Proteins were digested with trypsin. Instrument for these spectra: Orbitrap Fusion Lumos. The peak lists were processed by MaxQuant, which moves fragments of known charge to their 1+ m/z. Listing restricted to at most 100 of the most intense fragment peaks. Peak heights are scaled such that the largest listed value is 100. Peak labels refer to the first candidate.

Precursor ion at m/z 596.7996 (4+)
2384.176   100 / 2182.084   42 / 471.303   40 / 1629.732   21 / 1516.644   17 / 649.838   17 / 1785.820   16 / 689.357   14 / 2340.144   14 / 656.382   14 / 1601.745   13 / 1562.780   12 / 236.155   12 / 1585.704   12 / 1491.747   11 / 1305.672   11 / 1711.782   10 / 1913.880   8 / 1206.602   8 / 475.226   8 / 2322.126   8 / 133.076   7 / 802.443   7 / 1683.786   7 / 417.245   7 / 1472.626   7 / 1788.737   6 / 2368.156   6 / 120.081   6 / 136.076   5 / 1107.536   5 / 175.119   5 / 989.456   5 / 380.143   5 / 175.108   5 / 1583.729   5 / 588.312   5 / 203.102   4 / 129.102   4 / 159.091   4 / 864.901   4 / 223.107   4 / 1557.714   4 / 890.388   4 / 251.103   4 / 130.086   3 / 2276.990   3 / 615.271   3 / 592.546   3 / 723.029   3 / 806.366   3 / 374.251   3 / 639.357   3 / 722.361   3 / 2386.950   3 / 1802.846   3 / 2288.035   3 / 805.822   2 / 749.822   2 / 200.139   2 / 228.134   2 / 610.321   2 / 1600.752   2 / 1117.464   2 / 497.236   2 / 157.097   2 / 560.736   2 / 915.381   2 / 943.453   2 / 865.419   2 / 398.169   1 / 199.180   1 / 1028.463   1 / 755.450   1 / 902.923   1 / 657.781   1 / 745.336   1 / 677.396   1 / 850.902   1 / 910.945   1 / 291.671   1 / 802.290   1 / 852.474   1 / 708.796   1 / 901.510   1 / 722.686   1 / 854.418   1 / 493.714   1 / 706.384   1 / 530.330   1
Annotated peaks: 2384.18: parent, 2182.08: y20, 471.30: y4, 1629.73: b15, 1516.64: b14, 1785.82: b17, 656.38: y6, 1601.75: a15, 236.16: y4++, 1711.78: b16-NH3, 1913.88: b18, 136.08: imm(Y), 175.12: y1, 175.11: a2, 203.10: b2, 592.55: parent-NH3++++, 374.25: y3, 639.36: y6-NH3, 755.45: y7, 850.90: y15++, 291.67: y5-NH3++
Putative IDs:
#1 TTPSIIAYTQDGETLVGQPAKR + a calcium ion in place of two protons (+37.947 Da) (site open), 40%
Neutral mass: 2383.169 Da